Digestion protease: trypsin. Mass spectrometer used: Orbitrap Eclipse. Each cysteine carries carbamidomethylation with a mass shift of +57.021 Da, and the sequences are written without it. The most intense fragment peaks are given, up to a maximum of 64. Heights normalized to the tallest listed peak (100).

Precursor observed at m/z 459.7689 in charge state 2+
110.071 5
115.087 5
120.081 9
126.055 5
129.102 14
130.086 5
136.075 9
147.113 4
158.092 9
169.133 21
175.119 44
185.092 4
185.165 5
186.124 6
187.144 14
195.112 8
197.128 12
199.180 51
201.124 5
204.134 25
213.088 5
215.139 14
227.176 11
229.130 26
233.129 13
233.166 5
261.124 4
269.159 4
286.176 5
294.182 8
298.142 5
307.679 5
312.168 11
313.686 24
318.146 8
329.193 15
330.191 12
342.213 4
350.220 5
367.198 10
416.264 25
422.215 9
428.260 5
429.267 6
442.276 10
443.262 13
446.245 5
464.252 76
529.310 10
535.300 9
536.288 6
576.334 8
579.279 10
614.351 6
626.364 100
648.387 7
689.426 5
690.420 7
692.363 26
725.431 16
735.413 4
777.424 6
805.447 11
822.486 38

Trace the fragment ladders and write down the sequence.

Taking the precursor at m/z 459.7689 with its charge of 2+, we get a neutral mass of 917.523 Da.

Start at 19.018 (water plus a proton) and follow the y series from the C-terminus:
y1 147.113: +128.095 = K
y2 204.134: +57.021 = G
y3 367.198: +163.064 = Y
y4 464.252: +97.054 = P
y5 579.279: +115.027 = D
y6 692.363: +113.084 = L/I
y7 805.447: +113.084 = L/I
Step from the last y ion to MH+: 113.08 = L/I

The match is LLLDPYGK (calculated mass 917.522 Da). These steps cannot tell L from I.

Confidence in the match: 99%
Peak assignments:
129.10,y1-H2O
130.09,y1-NH3
136.08,Y immonium
147.11,y1
186.12,y2-H2O
199.18,a2
204.13,y2
227.18,b2
318.15,internal-PYG
367.20,y3
464.25,y4
579.28,y5
692.36,y6
805.45,y7